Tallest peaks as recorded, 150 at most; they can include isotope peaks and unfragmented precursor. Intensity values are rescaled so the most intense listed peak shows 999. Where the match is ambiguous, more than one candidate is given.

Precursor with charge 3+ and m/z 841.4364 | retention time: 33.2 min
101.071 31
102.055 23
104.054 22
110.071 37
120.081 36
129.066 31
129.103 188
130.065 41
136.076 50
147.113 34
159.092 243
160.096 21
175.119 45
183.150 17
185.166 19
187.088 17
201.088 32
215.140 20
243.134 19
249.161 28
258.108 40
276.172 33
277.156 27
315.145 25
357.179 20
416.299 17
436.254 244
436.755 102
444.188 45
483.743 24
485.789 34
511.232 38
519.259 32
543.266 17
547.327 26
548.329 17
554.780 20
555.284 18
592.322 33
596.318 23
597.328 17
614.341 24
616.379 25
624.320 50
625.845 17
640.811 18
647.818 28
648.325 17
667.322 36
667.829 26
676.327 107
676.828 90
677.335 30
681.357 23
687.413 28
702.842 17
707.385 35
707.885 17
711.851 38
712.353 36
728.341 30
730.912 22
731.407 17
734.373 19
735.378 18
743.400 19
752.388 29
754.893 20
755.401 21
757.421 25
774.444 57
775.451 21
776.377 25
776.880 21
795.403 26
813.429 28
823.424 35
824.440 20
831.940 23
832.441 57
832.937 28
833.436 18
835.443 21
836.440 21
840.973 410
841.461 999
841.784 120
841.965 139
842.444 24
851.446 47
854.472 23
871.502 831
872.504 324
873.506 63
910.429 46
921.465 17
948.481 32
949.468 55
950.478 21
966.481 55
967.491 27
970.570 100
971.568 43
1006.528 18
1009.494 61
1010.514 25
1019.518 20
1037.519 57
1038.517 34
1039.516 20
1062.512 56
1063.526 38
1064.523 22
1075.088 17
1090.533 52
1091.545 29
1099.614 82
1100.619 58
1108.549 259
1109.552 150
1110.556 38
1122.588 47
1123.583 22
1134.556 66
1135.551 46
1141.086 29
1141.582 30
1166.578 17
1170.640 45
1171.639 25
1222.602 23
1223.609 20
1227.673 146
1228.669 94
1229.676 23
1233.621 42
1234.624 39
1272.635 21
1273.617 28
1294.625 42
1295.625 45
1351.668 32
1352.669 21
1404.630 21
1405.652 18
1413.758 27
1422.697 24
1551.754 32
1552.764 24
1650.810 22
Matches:
#1 KIGNDYEEIPLKIVDTGYGIER [very likely]
Formula: C113H180N28O37
Theoretical neutral mass: 2521.3064 Da
Precursor error: -7.5 ppm
Share of listed intensity explained: 7%
From protein: Alanine--tRNA ligase (alaS, P61710)
Residues: 220-241
Taxon: Methanococcus maripaludis
Stretches of unproven order: K1-I2, G3-I9, P10-L11, T16-E21
Fragment assignments: 102.06 [E immonium]; 136.08 [Y immonium]; 175.12 [y1]; 625.85 [y11^2+]; 730.91 [y13^2+]; 731.41 [y13^2+ isotope]; 757.42 [b13^2+]; 795.40 [y7]; 835.44 [precursor-H2O^3+]; 910.43 [y8]; 1009.49 [y9]; 1062.51 [b9]; 1122.59 [y10]; 1123.58 [y10 isotope]; 1141.09 [y20^2+]; 1141.58 [y20^2+ isotope]; 1272.64 [b11]

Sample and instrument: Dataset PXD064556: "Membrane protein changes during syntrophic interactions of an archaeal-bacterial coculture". Species listed for the study: Nitratidesulfovibrio vulgaris str. Hildenborough and Methanococcus maripaludis S2. Sample details: treatment: monoculture; material: whole cells; medium: CCMA medium, anaerobic, 37 °C; time: stationary phase. Cleaved with trypsin. MS/MS on Orbitrap Exploris 480, fragmentation by HCD.